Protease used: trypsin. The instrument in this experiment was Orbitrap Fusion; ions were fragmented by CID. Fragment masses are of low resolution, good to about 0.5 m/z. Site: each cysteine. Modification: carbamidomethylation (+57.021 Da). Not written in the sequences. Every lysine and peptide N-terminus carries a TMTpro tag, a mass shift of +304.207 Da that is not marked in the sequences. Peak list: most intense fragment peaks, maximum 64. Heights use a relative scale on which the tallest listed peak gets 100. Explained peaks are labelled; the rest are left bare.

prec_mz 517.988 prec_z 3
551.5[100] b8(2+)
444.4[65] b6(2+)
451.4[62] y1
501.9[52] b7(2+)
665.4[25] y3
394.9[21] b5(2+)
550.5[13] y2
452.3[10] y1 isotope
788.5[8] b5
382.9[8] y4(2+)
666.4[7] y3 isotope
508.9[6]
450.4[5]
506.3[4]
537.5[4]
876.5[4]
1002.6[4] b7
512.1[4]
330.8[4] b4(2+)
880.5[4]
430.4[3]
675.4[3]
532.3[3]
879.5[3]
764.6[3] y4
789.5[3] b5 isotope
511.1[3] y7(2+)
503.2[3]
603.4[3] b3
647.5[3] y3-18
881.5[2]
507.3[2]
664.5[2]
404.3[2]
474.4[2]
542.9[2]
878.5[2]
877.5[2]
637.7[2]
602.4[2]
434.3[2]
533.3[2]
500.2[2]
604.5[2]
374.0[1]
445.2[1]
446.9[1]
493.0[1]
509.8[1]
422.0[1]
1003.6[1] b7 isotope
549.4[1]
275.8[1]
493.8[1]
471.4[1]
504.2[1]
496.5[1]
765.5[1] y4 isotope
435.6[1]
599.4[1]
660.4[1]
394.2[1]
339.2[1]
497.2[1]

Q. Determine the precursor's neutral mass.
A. 1550.942 Da, the result of (m/z minus 1.00728) times 3.

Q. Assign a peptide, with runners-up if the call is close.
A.
1) VQAGQVDVK - firm

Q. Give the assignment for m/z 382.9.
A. Ion y4(2+) is the peak at m/z 382.9: the last 4 residues (VDVK), charge 2+.

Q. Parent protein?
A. Protein AHNAK2 (AHNAK2, Q8IVF2), residues 892 to 900.

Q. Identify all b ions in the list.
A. b3, b4, b5, b6, b7 and b8.

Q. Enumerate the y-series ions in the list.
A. y1, y2, y3, y4 and y7.